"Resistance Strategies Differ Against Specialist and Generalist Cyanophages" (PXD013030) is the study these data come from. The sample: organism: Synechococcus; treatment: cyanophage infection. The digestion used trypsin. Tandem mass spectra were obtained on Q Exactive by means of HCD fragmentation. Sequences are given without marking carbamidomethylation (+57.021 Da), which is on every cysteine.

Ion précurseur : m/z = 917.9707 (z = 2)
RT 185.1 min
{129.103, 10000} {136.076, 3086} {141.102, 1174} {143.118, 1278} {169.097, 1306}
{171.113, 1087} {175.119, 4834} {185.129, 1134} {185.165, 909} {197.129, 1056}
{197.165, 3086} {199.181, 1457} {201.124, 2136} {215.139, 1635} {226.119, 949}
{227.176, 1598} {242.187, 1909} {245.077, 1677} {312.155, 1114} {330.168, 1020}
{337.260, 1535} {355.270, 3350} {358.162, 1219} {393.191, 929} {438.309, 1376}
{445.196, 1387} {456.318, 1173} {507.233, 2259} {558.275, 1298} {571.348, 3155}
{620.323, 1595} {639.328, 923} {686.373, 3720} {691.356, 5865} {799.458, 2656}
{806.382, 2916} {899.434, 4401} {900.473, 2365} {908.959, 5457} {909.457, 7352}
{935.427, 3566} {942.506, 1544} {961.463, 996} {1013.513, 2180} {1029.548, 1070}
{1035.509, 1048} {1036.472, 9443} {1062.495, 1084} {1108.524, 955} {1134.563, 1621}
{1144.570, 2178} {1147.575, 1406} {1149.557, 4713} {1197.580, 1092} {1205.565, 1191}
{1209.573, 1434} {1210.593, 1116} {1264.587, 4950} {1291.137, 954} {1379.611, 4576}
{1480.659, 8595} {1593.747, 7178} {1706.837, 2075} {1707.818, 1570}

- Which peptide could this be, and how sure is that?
  KLLTDDITEDALNSMR
Posterior probability: 0.99

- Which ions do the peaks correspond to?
  175.119 y1+, 393.191 y3+, 507.233 y4+, 620.323 y5+, 691.356 y6+, 806.382 y7+, 935.427 y8+, 1036.472 y9+, 1149.557 y10+, 1264.587 y11+, 1379.611 y12+, 1480.659 y13+, 1593.747 y14+, 1706.837 y15+, 242.187 b2+, 355.270 b3+, 456.318 b4+, 571.348 b5+, 686.373 b6+, 799.458 b7+, 1029.548 b9+, 1144.570 b10+, 337.260 b3-H2O+, 438.309 b4-H2O+, 908.959 prec-H2O++, 909.457 prec-NH3++, 185.129 internal AL, 197.129 internal LT-H2O, 199.181 internal LL-CO, 215.139 internal LT, 227.176 internal LL, 245.077 internal ED, 312.155 internal LTD-H2O, 330.168 internal LTD, 445.196 internal LTDD

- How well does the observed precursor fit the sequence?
  The expected m/z is 917.9644, making the error +6.9 ppm.

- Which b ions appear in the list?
  b2, b3, b4, b5, b6, b7, b9 and b10.